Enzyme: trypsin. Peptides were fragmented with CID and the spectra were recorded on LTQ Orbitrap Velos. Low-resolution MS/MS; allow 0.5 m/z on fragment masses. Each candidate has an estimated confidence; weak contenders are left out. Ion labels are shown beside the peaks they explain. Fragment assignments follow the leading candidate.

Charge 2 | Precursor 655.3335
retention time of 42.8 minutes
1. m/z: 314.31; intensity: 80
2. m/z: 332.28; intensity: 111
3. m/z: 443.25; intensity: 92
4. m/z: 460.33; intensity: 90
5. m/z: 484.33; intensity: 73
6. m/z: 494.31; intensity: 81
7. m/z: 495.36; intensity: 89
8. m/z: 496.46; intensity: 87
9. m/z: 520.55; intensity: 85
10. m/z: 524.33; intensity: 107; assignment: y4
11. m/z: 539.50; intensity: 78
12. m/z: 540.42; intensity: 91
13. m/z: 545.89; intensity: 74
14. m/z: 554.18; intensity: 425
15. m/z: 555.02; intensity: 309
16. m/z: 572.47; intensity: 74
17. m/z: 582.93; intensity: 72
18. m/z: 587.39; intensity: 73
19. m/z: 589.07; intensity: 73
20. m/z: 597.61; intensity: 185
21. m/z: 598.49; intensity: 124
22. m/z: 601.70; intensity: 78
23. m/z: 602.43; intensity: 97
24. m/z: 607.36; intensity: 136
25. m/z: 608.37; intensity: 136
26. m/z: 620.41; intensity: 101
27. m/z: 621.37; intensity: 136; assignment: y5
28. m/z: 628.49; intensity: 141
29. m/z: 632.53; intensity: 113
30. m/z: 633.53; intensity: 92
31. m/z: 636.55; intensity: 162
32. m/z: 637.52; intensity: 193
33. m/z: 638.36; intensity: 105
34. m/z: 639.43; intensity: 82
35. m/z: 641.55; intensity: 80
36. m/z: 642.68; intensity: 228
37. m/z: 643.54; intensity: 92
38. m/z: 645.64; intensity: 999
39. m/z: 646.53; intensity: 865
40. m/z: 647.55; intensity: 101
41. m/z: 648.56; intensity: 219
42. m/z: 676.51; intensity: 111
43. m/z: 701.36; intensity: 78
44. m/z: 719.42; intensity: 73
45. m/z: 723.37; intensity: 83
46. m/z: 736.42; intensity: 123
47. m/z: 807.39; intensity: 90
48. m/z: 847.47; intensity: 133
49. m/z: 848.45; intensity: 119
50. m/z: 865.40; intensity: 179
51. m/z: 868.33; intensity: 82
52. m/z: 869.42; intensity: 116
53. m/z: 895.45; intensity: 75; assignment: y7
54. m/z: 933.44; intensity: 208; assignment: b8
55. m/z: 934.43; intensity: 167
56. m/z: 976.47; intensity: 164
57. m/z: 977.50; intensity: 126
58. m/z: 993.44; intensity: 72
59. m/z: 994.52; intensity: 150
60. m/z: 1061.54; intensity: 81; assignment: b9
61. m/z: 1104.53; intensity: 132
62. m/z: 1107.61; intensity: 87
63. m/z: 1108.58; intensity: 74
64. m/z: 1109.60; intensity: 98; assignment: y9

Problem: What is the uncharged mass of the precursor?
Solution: Multiplying (m/z − 1.00728) by 2 gives a neutral mass of 1308.652 Da.

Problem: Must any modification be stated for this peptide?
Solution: Yes. To report: carbamidomethylation on C6.

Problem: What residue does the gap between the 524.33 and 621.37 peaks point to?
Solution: The distance between the peaks is 97.04, which fits the residue mass of proline (P), 97.05.

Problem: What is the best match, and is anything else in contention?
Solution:
  TVTINC[+57.0215]PFKTE	0.95

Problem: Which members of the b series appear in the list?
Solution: b8 and b9.

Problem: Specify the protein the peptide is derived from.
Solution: Polymeric immunoglobulin receptor (PIGR, P01833), residues 147 to 157.

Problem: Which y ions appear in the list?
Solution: y4, y5, y7 and y9.

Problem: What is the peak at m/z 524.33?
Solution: You are looking at y4 at m/z 524.33, which corresponds to the last 4 residues (FKTE), charge 1+.